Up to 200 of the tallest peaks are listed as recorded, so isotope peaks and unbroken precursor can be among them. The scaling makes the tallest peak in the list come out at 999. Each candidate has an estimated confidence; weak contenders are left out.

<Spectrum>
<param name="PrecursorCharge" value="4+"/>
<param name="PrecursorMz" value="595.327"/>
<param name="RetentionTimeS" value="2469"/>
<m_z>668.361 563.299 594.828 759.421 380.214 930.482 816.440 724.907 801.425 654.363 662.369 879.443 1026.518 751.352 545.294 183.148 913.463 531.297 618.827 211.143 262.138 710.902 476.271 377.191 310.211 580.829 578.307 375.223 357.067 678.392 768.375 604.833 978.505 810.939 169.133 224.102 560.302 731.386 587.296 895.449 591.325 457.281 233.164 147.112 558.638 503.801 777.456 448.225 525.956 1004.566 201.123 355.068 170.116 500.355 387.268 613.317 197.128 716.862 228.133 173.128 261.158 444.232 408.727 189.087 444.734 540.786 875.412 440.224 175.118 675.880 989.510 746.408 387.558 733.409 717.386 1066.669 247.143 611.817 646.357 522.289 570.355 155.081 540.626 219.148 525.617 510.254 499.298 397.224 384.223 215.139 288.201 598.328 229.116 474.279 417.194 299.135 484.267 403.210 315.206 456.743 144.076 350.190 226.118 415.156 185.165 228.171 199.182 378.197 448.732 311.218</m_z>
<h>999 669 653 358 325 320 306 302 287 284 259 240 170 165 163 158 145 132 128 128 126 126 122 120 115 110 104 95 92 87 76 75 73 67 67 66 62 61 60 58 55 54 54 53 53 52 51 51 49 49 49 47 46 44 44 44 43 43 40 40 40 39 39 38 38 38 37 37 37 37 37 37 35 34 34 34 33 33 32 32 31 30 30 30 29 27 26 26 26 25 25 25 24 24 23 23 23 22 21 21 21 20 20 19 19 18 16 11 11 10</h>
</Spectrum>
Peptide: YGRPGGYKPIVFINGPVSTLDK
Est. probability: 98%
PTMs: none | Chemical formula: C111H172N28O30 | Intensity explained: 60% | Precursor neutral mass: 2377.279 Da | Order not fixed by the main ion series: Y1-R3, P4-Y7, P9-I10, V11-F12
Ions assigned:
147.11: y1
262.14: y2
375.22: y3
476.27: y4
563.30: y5
662.37: y6
759.42: y7
380.21: y7++
816.44: y8
408.73: y8++
930.48: y9
522.29: y10++
377.19: b3
751.35: b7
879.44: b8
440.22: b8++
545.29: b10++
668.36: b12++
724.91: b13++
540.63: b15+++
913.46: y9-NH3
456.74: y9-H2O++
229.12: b4-NH3++
801.43: b15-H2O++
155.08: PG internal
169.13: PV-CO internal
183.15: PI-CO internal
189.09: ST internal
197.13: PV internal
211.14: PI internal
215.14: TL internal
219.15: VF-CO internal
228.13: IN internal
233.16: FI-CO internal
247.14: VF internal
261.16: FI internal
310.21: PIV internal
417.19: STLD internal
457.28: PIVF internal
613.32: PVSTLD internal
378.20: b3 isotope

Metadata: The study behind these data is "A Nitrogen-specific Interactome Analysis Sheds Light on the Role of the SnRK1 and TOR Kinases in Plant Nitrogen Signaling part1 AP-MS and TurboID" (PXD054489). Source species: Arabidopsis thaliana. Recorded for this sample: strain: PSB-D cell culture; material: cell suspension culture cells. Proteins were cut into peptides with trypsin. The data come from Q Exactive.